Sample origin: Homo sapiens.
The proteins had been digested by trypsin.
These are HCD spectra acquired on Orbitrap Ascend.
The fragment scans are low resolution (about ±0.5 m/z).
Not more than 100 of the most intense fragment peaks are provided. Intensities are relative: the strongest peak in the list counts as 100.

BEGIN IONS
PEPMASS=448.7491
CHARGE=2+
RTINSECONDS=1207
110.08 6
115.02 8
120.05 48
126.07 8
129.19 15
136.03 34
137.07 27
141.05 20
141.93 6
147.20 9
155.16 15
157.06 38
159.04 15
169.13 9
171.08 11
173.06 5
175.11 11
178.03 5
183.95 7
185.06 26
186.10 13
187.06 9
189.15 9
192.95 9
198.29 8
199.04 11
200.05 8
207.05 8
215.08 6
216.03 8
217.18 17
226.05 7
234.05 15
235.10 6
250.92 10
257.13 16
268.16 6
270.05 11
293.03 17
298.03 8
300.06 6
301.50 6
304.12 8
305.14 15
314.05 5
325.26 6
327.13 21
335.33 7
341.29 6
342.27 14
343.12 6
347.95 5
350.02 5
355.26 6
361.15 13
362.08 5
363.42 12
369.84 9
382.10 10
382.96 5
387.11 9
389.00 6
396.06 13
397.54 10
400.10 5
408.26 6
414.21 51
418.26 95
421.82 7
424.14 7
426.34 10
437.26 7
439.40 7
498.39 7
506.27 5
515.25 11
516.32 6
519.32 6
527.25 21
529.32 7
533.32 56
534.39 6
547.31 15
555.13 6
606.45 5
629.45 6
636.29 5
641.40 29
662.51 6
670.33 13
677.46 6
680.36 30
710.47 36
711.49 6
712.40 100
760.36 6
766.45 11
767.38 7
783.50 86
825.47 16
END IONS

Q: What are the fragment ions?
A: [(155.16, "y1"), (270.05, "y2"), (327.13, "y3"), (414.21, "y4"), (527.25, "y5"), (641.40, "y6"), (712.40, "y7"), (783.50, "y8"), (185.06, "b2"), (157.06, "a2")]

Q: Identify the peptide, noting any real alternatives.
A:
* LAANISGDK[+8.0142] - 0.99

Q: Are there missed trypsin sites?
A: Missed cleavages: none.